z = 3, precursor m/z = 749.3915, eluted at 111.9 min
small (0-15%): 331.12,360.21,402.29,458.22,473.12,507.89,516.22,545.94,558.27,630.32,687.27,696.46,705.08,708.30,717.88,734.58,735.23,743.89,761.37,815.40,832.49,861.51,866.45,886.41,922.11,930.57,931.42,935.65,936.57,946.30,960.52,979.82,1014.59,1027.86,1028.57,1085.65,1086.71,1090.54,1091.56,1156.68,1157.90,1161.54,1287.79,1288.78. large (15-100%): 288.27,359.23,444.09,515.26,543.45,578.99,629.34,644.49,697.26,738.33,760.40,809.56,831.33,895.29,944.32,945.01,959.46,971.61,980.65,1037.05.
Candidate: (+229.16)-QTVEQAQAAMQAMNGVAIR (99%)
Formula: C90[13C]4H161N28[15N]O30S2
Calculated mass: 2245.1510 Da
Error: +0.7 ppm
Backbone bonds with an ion: 16 of 18
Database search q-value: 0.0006
Protein: Nucleolin S homeolog (PAPYR_8034, A0ABQ8UBH7)
Location: 505-523
Organism: Paratrimastix pyriformis
Order taken from the database: T2-V3, I18-R19
Annotation: y2 = 288.27, y3 = 359.23, y3 isotope = 360.21, y4 = 458.22, y5 = 515.26, y5 isotope = 516.22, b8²⁺ = 543.45, y10²⁺ = 545.94, b3 = 558.27, b9²⁺ = 578.99, y6 = 629.34, y6 isotope = 630.32, b10²⁺ = 644.49, b4 = 687.27, b11²⁺ = 708.30, b12²⁺ = 743.89, y7 = 760.40, y7 isotope = 761.37, b13²⁺ = 809.56, b5 = 815.40, y8 = 831.33, y8 isotope = 832.49, b14²⁺ = 866.45, b6 = 886.41, b15²⁺ = 895.29, b16-H2O²⁺ = 935.65, b16²⁺ = 944.32, y18²⁺ = 945.01, y9 = 959.46, y9 isotope = 960.52, b7 = 1014.59, b8 = 1085.65, b8 isotope = 1086.71, y10 = 1090.54, y10 isotope = 1091.56, b9 = 1156.68, y11 = 1161.54, b10 = 1287.79, b10 isotope = 1288.78

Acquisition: Sample species: Paratrimastix pyriformis. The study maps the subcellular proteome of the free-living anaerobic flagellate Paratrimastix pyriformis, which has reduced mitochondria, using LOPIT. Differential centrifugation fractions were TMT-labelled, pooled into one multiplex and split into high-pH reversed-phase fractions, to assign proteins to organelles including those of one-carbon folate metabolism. Recorded for this sample: material: cells; tmt channels: differential centrifugation subcellular fractions (LOPIT). Cleaved with trypsin. Acquisition: CID on Orbitrap Fusion. Fragments were measured at unit resolution, so match them within 0.5 m/z.